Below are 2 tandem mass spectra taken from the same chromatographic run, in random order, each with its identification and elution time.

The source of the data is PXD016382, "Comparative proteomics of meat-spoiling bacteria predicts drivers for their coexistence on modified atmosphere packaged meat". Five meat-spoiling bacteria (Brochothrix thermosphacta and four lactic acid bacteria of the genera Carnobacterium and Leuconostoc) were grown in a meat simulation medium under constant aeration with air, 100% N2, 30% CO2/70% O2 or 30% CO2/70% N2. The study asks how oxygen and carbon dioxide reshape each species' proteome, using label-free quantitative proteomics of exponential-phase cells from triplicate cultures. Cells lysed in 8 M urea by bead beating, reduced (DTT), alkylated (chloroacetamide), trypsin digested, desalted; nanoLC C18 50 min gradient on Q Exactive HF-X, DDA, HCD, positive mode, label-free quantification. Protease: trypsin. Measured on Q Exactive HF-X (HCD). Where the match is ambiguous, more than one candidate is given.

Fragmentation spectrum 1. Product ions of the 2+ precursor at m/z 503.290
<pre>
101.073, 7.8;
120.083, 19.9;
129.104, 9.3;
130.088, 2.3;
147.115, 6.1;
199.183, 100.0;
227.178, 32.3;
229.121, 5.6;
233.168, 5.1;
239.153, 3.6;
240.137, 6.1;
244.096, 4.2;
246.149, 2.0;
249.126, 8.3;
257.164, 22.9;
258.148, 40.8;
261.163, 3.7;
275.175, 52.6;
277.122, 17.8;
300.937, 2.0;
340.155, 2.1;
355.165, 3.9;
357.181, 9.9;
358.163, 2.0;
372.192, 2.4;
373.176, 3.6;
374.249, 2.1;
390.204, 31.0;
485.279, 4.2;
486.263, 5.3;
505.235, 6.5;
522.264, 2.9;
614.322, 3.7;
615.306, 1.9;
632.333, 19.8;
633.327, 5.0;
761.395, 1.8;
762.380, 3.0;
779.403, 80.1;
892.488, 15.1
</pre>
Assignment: LLFELDQK
Probability correct: 99%
Identified fragments: a2 = 199.183, y6 = 779.403, y2 = 275.175, y2-17 = 258.148, b2 = 227.178, y3 = 390.204, y2-18 = 257.164, imm. F = 120.083, y5 = 632.333, internal FE = 277.122, y7 = 892.488, internal LDQ = 357.181, y1-18 = 129.104, internal FE-28 = 249.126, imm. Q = 101.073, internal FELD = 505.235, y1 = 147.115, internal LD = 229.121, y4-17 = 486.263, internal LF-28 = 233.168, b4-18 = 485.279, internal DQ = 244.096, y5-18 = 614.322, internal LF = 261.163, y3-17 = 373.176, y6-17 = 762.380, y3-18 = 372.192, y1-17 = 130.088, internal ELD-18 = 340.155, b3 = 374.249, internal ELD = 358.163, y5-17 = 615.306, y6-18 = 761.395
Recorded at 58.1 min

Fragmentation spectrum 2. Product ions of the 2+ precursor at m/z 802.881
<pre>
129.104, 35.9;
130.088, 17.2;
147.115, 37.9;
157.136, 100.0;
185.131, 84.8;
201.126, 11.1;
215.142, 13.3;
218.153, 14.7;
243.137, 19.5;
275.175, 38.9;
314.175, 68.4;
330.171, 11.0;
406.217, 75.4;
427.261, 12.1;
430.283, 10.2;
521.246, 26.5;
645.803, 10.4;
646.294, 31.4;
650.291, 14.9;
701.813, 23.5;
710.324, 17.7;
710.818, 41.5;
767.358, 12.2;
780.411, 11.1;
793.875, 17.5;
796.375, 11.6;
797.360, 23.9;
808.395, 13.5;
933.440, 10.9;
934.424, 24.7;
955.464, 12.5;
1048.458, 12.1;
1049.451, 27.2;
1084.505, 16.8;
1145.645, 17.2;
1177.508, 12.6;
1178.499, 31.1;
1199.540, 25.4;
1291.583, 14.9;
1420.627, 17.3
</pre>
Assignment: AIELEDHFEN[+0.9840]MGAK
Probability correct: 99%
Identified fragments: a2 = 157.136, b2 = 185.131, y4 = 406.217, b3 = 314.175, y12^2 = 710.818, y3 = 275.175, y1 = 147.115, y1-18 = 129.104, y11^2 = 646.294, y10 = 1178.499, y9 = 1049.451, y5 = 521.246, b10 = 1199.540, y8 = 934.424, y7 = 797.360, y12-18^2 = 701.813, internal IE = 243.137, p-18^2 = 793.875, y12 = 1420.627, y1-17 = 130.088, b9 = 1084.505, y11 = 1291.583, y6 = 650.291, y2 = 218.153, b7 = 808.395, internal IE-28 = 215.142, b8 = 955.464, y13^2 = 767.358, b4 = 427.261, y2-17 = 201.126
Recorded at 45.3 min